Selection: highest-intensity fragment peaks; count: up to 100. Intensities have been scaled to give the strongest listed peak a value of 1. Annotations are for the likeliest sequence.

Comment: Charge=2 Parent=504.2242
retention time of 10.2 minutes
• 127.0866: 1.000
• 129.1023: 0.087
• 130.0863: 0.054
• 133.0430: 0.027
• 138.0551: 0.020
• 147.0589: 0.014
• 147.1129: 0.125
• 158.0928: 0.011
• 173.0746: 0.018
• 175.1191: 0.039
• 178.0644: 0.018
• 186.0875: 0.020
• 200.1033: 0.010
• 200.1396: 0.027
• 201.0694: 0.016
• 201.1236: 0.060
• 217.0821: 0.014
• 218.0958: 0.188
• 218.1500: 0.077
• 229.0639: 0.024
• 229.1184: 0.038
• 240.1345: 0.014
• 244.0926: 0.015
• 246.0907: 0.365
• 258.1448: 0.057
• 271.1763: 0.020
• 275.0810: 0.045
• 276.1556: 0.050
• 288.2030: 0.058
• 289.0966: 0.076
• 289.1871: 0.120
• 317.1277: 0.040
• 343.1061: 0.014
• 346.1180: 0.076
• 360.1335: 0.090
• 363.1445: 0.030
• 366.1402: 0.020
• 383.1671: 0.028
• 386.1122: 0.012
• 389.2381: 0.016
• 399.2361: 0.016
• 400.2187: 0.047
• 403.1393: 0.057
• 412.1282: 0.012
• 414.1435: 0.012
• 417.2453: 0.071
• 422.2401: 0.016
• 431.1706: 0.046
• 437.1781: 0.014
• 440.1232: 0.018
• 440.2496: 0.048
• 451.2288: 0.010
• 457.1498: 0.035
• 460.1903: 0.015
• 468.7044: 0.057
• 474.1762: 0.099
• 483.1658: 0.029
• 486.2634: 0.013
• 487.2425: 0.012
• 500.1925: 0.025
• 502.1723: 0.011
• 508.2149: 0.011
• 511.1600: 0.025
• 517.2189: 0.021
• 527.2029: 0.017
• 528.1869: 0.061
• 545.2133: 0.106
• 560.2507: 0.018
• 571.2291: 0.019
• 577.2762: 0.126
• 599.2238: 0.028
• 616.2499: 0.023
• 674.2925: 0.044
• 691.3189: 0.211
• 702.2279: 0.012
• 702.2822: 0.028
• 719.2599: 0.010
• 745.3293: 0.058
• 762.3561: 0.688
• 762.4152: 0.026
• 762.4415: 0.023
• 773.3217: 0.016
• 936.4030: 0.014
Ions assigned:
147.1129  y1
218.1500  y2
289.1871  y3
417.2453  y4
577.2762  y5
691.3189  y6
762.3561  y7
246.0907  b2
317.1277  b3
431.1706  b4
719.2599  b6
129.1023  y1-18
130.0863  y1-17
200.1396  y2-18
201.1236  y2-17
271.1763  y3-18
399.2361  y4-18
400.2187  y4-17
560.2507  y5-17
674.2925  y6-17
745.3293  y7-17
414.1435  b4-17
702.2279  b6-17
218.0958  a2
158.0928  int(AN-28)
186.0875  int(AN)
200.1033  int(QA)
275.0810  int(NC(cam))
289.0966  int(C(cam)Q)
346.1180  int(ANC(cam))
360.1335  int(C(cam)QA)
403.1393  int(NC(cam)Q)
474.1762  int(ANC(cam)Q)
133.0430  imm. C(cam)
Top hit: (carb)-AMANC(cam)QAAK
Confidence: 99%
Explained intensity: 57% | Bonds covered: 7 of 8 | Taxon: Homo sapiens

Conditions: The sample analysed here came from Homo sapiens. The sample: clinical group: histologically normal; time: adult; material: kidney; extract: SDS-PAGE gel protein fractionation; method: gel fractionation, LTQ Orbitrap Elite; fraction: 23. For digestion, trypsin was used. Dissociation method: HCD.